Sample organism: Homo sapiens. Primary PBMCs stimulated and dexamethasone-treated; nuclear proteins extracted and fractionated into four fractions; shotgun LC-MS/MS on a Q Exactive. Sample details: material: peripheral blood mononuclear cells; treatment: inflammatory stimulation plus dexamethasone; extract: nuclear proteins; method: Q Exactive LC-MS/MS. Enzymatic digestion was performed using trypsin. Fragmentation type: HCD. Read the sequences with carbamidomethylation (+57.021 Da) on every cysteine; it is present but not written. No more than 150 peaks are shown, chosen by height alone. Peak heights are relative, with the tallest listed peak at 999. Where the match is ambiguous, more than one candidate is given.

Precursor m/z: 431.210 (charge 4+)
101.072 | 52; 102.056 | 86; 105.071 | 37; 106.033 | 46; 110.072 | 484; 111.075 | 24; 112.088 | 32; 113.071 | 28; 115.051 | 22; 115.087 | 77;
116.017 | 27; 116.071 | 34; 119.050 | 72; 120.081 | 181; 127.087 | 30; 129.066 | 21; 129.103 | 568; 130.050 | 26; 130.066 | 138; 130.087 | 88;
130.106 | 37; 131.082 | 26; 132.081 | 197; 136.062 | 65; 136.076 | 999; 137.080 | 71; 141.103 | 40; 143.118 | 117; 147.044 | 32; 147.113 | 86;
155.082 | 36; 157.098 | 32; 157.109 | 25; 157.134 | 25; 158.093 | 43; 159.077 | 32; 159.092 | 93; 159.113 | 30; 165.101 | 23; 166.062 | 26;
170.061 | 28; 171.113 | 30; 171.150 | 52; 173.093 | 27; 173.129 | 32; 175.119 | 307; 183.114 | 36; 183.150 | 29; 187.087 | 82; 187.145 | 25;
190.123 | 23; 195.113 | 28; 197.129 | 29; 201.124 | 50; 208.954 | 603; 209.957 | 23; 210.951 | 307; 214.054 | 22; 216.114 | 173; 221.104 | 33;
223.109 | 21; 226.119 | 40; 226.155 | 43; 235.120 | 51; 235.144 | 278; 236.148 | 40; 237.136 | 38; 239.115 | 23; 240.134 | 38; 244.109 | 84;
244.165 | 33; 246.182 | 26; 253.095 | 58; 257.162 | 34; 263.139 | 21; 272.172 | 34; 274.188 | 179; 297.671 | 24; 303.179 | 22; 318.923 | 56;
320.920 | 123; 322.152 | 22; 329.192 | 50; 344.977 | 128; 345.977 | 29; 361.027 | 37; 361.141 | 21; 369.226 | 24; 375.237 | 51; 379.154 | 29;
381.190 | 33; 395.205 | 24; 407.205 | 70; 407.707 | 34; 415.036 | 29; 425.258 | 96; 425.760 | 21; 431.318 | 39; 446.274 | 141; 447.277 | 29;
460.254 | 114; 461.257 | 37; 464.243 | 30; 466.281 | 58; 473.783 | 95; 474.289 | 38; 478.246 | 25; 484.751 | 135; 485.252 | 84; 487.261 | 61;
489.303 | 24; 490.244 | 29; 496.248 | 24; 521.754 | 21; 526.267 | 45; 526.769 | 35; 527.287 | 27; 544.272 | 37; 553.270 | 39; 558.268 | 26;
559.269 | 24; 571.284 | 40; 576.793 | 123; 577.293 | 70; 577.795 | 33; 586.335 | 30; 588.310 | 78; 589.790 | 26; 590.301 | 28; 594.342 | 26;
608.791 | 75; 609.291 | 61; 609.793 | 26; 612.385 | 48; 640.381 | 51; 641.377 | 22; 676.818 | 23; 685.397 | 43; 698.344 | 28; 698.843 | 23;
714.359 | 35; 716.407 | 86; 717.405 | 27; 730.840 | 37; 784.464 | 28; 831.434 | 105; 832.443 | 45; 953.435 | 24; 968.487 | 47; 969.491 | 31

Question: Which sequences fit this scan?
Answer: YVGWTM(+15.99)HDKQGEVR - 0.90

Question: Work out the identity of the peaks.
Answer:
- 136.076: immonium Y
- 110.072: immonium H
- 175.119: y1
- 235.144: a2
- 274.188: y2
- 484.751: y8++
- 576.793: y10-CH4SO++
- 460.254: y4
- 831.434: y7
- 159.092: immonium W
- 102.056: immonium E
- 716.407: y6
- 485.252: y8++ iso1
- 588.310: y5
- 608.791: y10++
- 137.080: immonium Y iso1
- 577.293: y10-CH4SO++ iso1
- 609.291: y10++ iso1
- 101.072: immonium Q
- 968.487: y8
- 526.267: y9-CH4SO++
- 832.443: y7 iso1
- 158.093: y1-NH3
- 236.148: a2 iso1
- 571.284: y5-NH3
- 461.257: y4 iso1
- 526.769: y9-CH4SO++ iso1
- 257.162: y2-NH3
- 381.190: internal-HDK
- 577.795: y10-CH4SO++ iso2
- 112.088: immonium R-NH3
- 969.491: y8 iso1
- 717.405: y6 iso1
- 609.793: y10++ iso2
- 558.268: y9++
- 157.109: y1-H2O
- 111.075: immonium H iso1
- 263.139: b2

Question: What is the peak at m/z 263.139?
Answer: The peak at m/z 263.139 is b2: the first 2 residues (YV), charge 1+.